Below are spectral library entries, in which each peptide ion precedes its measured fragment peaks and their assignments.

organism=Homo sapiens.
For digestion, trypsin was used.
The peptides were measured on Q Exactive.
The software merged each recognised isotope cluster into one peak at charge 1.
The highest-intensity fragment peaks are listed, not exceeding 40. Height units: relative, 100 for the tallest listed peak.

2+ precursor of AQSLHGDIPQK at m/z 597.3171
110.072 13 imm. H
112.087 7
115.087 9
129.103 22 y1-18
130.086 14 y1-17
136.076 5
147.113 18 y1
157.109 6
175.119 14
183.077 12 b2-17
200.103 20 b2
203.122 10
226.119 19
244.142 10
258.145 11 y2-17
269.125 12 b3-18
272.173 5
287.136 11 b3
310.115 10 int. HGD
337.186 10
372.225 37 y3
410.215 22
423.198 14 int. LHGD
485.308 13 y4
510.229 6
537.280 7 b5
538.769 8
623.316 8
657.356 10 y6
685.331 25
709.327 22 b7
794.416 32 y7
822.410 17 b8
851.405 12
963.441 5
994.530 9 y9
1077.519 20
1094.538 100
1112.549 32
1193.634 11 prec
Match confidence: 99%

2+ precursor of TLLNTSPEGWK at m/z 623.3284
101.072 25
120.081 30
129.103 28 y1-18
130.087 15 y1-17
136.076 20
147.113 26 y1
155.082 9
157.098 12
167.082 16
169.134 7
171.150 14
173.129 13
175.120 16
183.114 7
185.093 13
187.145 100 a2
199.181 25
200.104 7
200.140 15
201.124 12
215.140 49 b2
227.176 12
228.135 18
254.150 8
261.156 11
266.150 7
300.155 8
390.214 11 y3
616.310 27 y5
620.316 48
630.348 8 b6
703.341 11 y6
717.421 8
804.395 15 y7
873.420 7
918.436 20 y8
1031.515 15 y9
1124.521 15
1221.573 19
1245.625 40
Match confidence: 99%